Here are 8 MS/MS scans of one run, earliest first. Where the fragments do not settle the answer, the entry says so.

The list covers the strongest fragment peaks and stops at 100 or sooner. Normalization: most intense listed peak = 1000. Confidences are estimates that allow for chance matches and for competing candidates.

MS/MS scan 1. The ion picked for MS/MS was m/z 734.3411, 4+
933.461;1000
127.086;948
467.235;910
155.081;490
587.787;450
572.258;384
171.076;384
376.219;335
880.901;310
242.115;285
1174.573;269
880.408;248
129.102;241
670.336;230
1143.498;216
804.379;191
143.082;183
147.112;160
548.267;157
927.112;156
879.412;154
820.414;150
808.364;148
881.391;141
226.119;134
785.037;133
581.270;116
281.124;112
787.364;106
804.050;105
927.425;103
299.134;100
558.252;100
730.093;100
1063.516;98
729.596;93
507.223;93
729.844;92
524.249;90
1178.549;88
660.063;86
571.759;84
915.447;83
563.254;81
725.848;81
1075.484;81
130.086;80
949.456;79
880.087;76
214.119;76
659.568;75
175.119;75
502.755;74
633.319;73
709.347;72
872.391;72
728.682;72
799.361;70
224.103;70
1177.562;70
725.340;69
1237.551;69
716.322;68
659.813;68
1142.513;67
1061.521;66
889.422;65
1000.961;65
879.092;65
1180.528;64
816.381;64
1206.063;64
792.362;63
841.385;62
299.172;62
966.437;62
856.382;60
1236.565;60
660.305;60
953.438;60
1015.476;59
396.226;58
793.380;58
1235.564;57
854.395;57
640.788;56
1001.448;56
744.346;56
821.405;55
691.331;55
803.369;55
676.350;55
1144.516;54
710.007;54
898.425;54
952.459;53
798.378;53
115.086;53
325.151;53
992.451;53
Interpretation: GPSGPQGP[+15.9949]GGPP[+15.9949]GP[+15.9949]KGNSGEP[+15.9949]GAP[+15.9949]GSKGDTGAK - 0.65; or something else - 0.35
Fragment ions: 147.112 y1, 376.219 y4, 548.267 y6, 676.350 y7, 820.414 y9, 933.461 y10, 467.235 y10^2, 502.755 y11^2, 1061.521 y12, 1174.573 y13, 587.787 y13^2, 1015.476 y22^2, 728.682 y24^3, 1177.562 y26^2, 1206.063 y27^2, 804.379 y27^3, 879.412 y29^3, 898.425 y30^3, 927.425 y31^3, 155.081 b2, 242.115 b3, 299.134 b4, 524.249 b6, 581.270 b7, 808.364 b10, 1075.484 b13, 744.346 b17^2, 816.381 b19^2, 880.901 b20^2, 1001.448 b23^2, 129.102 y1-H2O, 130.086 y1-NH3, 915.447 y10-H2O, 224.103 b3-H2O, 281.124 b4-H2O, 507.223 b6-NH3, 563.254 b7-H2O, 872.391 b20-NH3^2, 992.451 b23-H2O^2, 127.086 a2, 214.119 a3, 729.844 prec-H2O^4, 730.093 prec-NH3^4, 143.082 int(GP[+15.9949]-CO), 171.076 int(GP[+15.9949]), 226.119 int(PQ), 299.172 int(GP[+15.9949]K), 325.151 int(P[+15.9949]GGP), 558.252 int(P[+15.9949]GSKGD)

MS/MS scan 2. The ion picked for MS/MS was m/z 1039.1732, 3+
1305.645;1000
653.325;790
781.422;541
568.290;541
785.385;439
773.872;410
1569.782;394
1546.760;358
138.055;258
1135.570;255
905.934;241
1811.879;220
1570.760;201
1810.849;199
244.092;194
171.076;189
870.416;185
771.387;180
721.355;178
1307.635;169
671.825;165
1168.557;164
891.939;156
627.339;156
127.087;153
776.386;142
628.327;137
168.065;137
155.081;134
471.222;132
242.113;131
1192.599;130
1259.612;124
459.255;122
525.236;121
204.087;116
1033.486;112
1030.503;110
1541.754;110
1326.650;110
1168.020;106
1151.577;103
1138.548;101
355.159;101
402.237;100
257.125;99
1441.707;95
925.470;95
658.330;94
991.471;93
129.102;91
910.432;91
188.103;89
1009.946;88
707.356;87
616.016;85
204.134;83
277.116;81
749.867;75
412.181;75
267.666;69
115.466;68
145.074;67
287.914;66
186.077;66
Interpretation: DGAAGVKGDRGETGAVGAP[+15.9949]GAP[+15.9949]GPP[+15.9949]GSPGPAGPTGK - 0.35; or something else - 0.65
Fragment ions: 204.134 y2, 402.237 y4, 459.255 y5, 627.339 y7, 781.422 y9, 925.470 y11, 1135.570 y13, 568.290 y13^2, 1192.599 y14, 1305.645 y15, 653.325 y15^2, 1546.760 y18, 773.872 y18^2, 244.092 b3, 471.222 b6, 671.825 b15^2, 1441.707 b16, 721.355 b16^2, 749.867 b17^2, 1569.782 b18, 785.385 b18^2, 870.416 b20^2, 1810.849 b21, 905.934 b21^2, 129.102 y1-H2O, 910.432 b10-NH3, 776.386 b18-H2O^2, 1030.503 b24-H2O^2, 1033.486 prec-NH3^3, 127.087 int(GP-CO), 155.081 int(GP), 171.076 int(P[+15.9949]G), 242.113 int(GAP[+15.9949]), 257.125 int(GAAG), 355.159 int(P[+15.9949]GAP[+15.9949]), 412.181 int(P[+15.9949]GAP[+15.9949]G)

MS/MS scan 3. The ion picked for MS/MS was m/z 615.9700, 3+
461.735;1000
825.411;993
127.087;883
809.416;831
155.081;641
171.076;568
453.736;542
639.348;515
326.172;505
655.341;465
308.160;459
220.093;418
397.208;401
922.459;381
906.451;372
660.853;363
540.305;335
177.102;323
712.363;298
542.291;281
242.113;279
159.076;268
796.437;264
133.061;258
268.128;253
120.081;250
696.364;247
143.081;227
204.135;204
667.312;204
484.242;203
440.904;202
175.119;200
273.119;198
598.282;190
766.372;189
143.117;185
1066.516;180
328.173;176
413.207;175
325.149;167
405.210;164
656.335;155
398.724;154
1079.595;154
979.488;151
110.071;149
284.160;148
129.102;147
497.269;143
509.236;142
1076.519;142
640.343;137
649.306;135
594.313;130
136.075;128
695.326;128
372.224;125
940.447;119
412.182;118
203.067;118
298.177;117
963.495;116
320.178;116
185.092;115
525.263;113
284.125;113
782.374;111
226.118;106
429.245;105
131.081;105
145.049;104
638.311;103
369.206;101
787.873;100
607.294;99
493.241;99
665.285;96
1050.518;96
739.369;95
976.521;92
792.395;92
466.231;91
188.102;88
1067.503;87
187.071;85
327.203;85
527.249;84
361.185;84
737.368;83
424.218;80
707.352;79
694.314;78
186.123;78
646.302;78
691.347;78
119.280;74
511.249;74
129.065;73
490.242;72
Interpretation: TGPP[+15.9949]GPSGISGPP[+15.9949]GP[+15.9949]P[+15.9949]GPAGK - 0.60; or TGPP[+15.9949]GPSGISGP[+15.9949]P[+15.9949]GPP[+15.9949]GPAGK - 0.05; or something else - 0.35
Positional isomers that this scan does not fully resolve.
Fragment ions (best match): 204.135 y2, 372.224 y4, 429.245 y5, 542.291 y6, 655.341 y7, 328.173 y7^2, 712.363 y8, 825.411 y9, 413.207 y9^2, 922.459 y10, 461.735 y10^2, 979.488 y11, 490.242 y11^2, 1066.516 y12, 739.369 y17^2, 159.076 b2, 667.312 b8, 129.102 y1-H2O, 186.123 y2-H2O, 525.263 y6-NH3, 638.311 y7-NH3, 131.081 a2, 226.118 int(GPA), 242.113 int(GPS), 268.128 int(GPP[+15.9949]), 284.125 int(P[+15.9949]GP[+15.9949]), 325.149 int(GPP[+15.9949]G), 412.182 int(P[+15.9949]GPSG), 509.236 int(PP[+15.9949]GPSG)

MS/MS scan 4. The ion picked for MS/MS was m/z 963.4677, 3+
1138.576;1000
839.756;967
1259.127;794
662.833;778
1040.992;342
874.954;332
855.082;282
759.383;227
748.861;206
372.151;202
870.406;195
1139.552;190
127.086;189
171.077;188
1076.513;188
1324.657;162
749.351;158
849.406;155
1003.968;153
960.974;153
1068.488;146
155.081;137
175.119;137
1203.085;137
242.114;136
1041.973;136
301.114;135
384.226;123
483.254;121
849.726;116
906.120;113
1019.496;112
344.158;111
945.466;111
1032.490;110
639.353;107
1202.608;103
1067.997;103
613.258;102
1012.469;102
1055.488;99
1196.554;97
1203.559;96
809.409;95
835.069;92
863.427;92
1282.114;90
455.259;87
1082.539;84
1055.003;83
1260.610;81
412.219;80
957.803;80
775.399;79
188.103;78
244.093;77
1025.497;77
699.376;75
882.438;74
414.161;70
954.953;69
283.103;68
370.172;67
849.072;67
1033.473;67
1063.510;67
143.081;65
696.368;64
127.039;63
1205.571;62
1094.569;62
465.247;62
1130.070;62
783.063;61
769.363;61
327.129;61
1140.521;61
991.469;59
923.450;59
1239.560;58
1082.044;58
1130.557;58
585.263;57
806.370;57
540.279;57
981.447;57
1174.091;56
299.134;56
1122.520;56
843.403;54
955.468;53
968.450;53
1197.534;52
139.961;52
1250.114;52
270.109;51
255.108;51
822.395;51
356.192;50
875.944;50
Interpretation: GDAGAP[+15.9949]GAP[+15.9949]GGKGDAGAP[+15.9949]GERGPP[+15.9949]GLAGAP[+15.9949]GLR - 0.35; or something else - 0.65
Fragment ions: 175.119 y1, 775.399 y16^2, 874.954 y19^2, 960.974 y21^2, 1082.044 y24^2, 1138.576 y25^2, 1174.091 y26^2, 1202.608 y27^2, 1259.127 y28^2, 882.438 y30^3, 906.120 y31^3, 244.093 b3, 301.114 b4, 372.151 b5, 613.258 b8, 968.450 b12, 1130.070 y25-NH3^2, 1250.114 y28-H2O^2, 283.103 b4-H2O, 344.158 a5, 585.263 a8, 957.803 prec-NH3^3, 242.114 int(GAP[+15.9949]), 299.134 int(GAP[+15.9949]G), 356.192 int(P[+15.9949]GGK), 412.219 int(P[+15.9949]GLAG), 483.254 int(P[+15.9949]GLAGA), 1082.539 y24^2 13C

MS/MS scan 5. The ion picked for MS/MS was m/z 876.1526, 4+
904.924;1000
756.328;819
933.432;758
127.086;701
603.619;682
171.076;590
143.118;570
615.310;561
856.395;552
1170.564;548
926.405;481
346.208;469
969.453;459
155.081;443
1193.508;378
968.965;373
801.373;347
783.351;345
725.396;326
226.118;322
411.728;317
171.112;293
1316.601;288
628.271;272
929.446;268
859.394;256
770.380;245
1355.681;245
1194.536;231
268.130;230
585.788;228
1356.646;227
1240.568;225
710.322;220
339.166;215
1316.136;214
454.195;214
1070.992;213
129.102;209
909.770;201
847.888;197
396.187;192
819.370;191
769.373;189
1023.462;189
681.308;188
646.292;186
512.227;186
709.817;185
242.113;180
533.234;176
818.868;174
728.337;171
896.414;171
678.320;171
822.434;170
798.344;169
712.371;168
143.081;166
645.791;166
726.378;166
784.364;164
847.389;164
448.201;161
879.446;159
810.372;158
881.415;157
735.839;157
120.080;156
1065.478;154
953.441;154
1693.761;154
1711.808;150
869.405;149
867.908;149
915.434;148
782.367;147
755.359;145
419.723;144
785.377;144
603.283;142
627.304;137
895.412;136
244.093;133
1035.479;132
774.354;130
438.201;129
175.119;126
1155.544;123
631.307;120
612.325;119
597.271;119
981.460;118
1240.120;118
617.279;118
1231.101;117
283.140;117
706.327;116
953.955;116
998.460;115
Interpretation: GAP[+15.9949]GDRGEP[+15.9949]GPP[+15.9949]GPAGFAGPP[+15.9949]GADGQP[+15.9949]GAKGEPGDAGAK - 0.30; or something else - 0.70
Fragment ions: 346.208 y4, 615.310 y7, 801.373 y9, 1170.564 y13, 585.788 y13^2, 1355.681 y15, 678.320 y15^2, 735.839 y16^2, 1711.808 y19, 856.395 y19^2, 904.924 y20^2, 603.619 y20^3, 933.432 y21^2, 968.965 y22^2, 646.292 y22^3, 1070.992 y24^2, 770.380 y26^3, 859.394 y29^3, 242.113 b3, 756.328 b8, 926.405 b10, 1023.462 b11, 512.227 b11^2, 1193.508 b13, 597.271 b13^2, 645.791 b14^2, 681.308 b15^2, 709.817 b16^2, 783.351 b17^2, 818.868 b18^2, 1693.761 b19, 847.389 b19^2, 129.102 y1-H2O, 847.888 y19-NH3^2, 896.414 y20-NH3^2, 774.354 b17-H2O^2, 810.372 b18-NH3^2, 1065.478 b24-NH3^2, 127.086 int(GP-CO), 143.081 int(P[+15.9949]G-CO), 155.081 int(GP), 171.076 int(P[+15.9949]G), 226.118 int(GPA), 244.093 int(GAD), 268.130 int(P[+15.9949]GP), 283.140 int(GPAG), 339.166 int(P[+15.9949]GPA), 396.187 int(P[+15.9949]GPAG), 438.201 int(P[+15.9949]GPP[+15.9949]G), 454.195 int(PP[+15.9949]GAD), 628.271 int(P[+15.9949]GDRGE), 120.080 Imm-F, 710.322 b16^2 13C, 819.370 b18^2 13C

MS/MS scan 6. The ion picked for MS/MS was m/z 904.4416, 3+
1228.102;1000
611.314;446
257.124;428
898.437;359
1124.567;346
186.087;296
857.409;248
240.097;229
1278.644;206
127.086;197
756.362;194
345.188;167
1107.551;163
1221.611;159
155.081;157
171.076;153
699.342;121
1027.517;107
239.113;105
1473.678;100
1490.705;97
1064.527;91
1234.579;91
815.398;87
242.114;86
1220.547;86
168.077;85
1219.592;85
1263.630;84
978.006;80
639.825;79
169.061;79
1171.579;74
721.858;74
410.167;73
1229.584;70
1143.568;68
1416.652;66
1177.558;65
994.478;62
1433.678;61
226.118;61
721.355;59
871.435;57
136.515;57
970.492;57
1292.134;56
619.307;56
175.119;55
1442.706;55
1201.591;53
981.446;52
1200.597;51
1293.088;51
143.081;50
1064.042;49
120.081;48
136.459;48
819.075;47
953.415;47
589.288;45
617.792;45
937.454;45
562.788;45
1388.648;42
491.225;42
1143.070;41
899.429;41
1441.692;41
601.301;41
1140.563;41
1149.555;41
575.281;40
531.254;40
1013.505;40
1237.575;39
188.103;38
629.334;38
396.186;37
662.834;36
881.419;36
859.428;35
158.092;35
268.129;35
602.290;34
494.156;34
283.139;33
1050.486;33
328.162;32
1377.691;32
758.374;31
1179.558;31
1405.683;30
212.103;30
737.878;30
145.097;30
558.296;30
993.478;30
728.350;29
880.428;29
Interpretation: QGAP[+15.9949]GASGDRGPP[+15.9949]GPVGPPGLTGPAGEP[+15.9949]GR - 0.70; or something else - 0.30
Fragment ions: 175.119 y1, 345.188 y3, 531.254 y5, 602.290 y6, 699.342 y7, 756.362 y8, 857.409 y9, 970.492 y10, 1027.517 y11, 1124.567 y12, 562.788 y12^2, 1221.611 y13, 611.314 y13^2, 1278.644 y14, 639.825 y14^2, 1377.691 y15, 737.878 y16^2, 871.435 y19^2, 978.006 y21^2, 1064.042 y23^2, 1107.551 y24^2, 1143.070 y25^2, 1171.579 y26^2, 1228.102 y27^2, 819.075 y27^3, 1263.630 y28^2, 1292.134 y29^2, 186.087 b2, 257.124 b3, 1237.575 b14, 1433.678 b16, 1490.705 b17, 328.162 y3-NH3, 1219.592 y27-NH3^2, 168.077 b2-H2O, 169.061 b2-NH3, 239.113 b3-H2O, 240.097 b3-NH3, 410.167 b5-NH3, 953.415 b11-NH3, 1220.547 b14-NH3, 1416.652 b16-NH3, 1473.678 b17-NH3, 158.092 a2, 1405.683 a16, 898.437 prec-H2O^3, 127.086 int(GP-CO), 143.081 int(P[+15.9949]G-CO), 155.081 int(GP), 171.076 int(P[+15.9949]G), 226.118 int(GPA), 242.114 int(GAP[+15.9949]), 268.129 int(GPP[+15.9949]), 283.139 int(GPAG), 1143.568 y25^2 13C

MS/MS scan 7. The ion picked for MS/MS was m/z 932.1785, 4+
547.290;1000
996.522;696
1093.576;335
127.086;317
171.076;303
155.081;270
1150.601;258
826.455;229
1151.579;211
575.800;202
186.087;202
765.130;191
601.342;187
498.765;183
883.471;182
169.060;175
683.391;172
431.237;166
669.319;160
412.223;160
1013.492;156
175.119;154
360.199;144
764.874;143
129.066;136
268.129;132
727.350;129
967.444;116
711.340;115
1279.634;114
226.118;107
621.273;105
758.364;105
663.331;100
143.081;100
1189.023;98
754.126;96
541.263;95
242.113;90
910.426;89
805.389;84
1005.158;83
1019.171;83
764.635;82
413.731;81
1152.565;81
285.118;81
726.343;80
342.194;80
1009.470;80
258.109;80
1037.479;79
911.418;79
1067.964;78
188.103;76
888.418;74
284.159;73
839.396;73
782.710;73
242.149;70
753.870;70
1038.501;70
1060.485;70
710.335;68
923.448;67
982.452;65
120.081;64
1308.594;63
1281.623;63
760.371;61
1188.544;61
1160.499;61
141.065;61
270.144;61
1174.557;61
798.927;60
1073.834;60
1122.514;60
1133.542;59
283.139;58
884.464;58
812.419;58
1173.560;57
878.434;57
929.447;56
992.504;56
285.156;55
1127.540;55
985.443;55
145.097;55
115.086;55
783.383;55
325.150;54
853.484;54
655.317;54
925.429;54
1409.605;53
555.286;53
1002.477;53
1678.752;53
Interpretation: AGEP[+15.9949]GLQGP[+15.9949]AGPP[+15.9949]GEKGEP[+15.9949]GDDGPSGAEGPP[+15.9949]GPQGLAGQR - 0.30; or something else - 0.70
Fragment ions: 175.119 y1, 360.199 y3, 431.237 y4, 601.342 y6, 826.455 y8, 413.731 y8^2, 883.471 y9, 996.522 y10, 498.765 y10^2, 1093.576 y11, 547.290 y11^2, 1150.601 y12, 575.800 y12^2, 1279.634 y13, 129.066 b2, 258.109 b3, 541.263 b6, 669.319 b7, 726.343 b8, 839.396 b9, 910.426 b10, 967.444 b11, 1067.964 b23^2, 127.086 int(GP-CO), 143.081 int(P[+15.9949]G-CO), 155.081 int(GP), 171.076 int(P[+15.9949]G), 186.087 int(QG), 226.118 int(PQ), 242.113 int(GP[+15.9949]A), 242.149 int(LQ), 268.129 int(GPP[+15.9949]), 283.139 int(GPQ), 284.159 int(P[+15.9949]GL), 325.150 int(GPP[+15.9949]G)

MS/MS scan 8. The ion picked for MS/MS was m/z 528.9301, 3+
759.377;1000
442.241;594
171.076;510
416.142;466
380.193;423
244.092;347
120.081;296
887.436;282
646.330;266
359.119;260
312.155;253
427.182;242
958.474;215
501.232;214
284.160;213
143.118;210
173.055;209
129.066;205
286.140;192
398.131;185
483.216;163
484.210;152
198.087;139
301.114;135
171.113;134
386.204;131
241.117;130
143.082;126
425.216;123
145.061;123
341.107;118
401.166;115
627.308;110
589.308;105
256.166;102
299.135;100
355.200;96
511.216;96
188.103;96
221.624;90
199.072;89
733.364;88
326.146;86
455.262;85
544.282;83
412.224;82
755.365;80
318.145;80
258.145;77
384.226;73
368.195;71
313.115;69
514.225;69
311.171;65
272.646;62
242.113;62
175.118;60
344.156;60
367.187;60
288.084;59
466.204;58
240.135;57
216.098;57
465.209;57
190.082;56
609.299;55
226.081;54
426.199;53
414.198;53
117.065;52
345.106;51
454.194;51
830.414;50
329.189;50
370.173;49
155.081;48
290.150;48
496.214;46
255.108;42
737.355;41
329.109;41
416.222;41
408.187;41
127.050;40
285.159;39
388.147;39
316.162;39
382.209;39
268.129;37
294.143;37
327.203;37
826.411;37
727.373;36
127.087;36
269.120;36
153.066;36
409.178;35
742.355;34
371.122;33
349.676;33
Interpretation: GSAGAP[+15.9949]GIAGAP[+15.9949]GFP[+15.9949]GPR - 0.70; or something else - 0.30
Fragment ions: 175.118 y1, 329.189 y3, 442.241 y4, 221.624 y4^2, 589.308 y5, 646.330 y6, 759.377 y7, 380.193 y7^2, 830.414 y8, 887.436 y9, 958.474 y10, 145.061 b2, 216.098 b3, 344.156 b5, 514.225 b7, 627.308 b8, 755.365 b10, 826.411 b11, 425.216 y4-NH3, 742.355 y7-NH3, 127.050 b2-H2O, 198.087 b3-H2O, 255.108 b4-H2O, 326.146 b5-H2O, 496.214 b7-H2O, 609.299 b8-H2O, 737.355 b10-H2O, 117.065 a2, 188.103 a3, 316.162 a5, 727.373 a10, 242.113 int(GAP[+15.9949]), 268.129 int(P[+15.9949]GP), 284.160 int(P[+15.9949]GI), 299.135 int(GAP[+15.9949]G), 318.145 int(P[+15.9949]GF), 120.081 Imm-F

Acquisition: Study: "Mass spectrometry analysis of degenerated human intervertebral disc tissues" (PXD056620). Source species: Homo sapiens. Recorded for this sample: material: intervertebral disc; clinical group: degenerative disc disease. Protein digestion was performed with trypsin. Spectra from Q Exactive HF, fragmentation method HCD.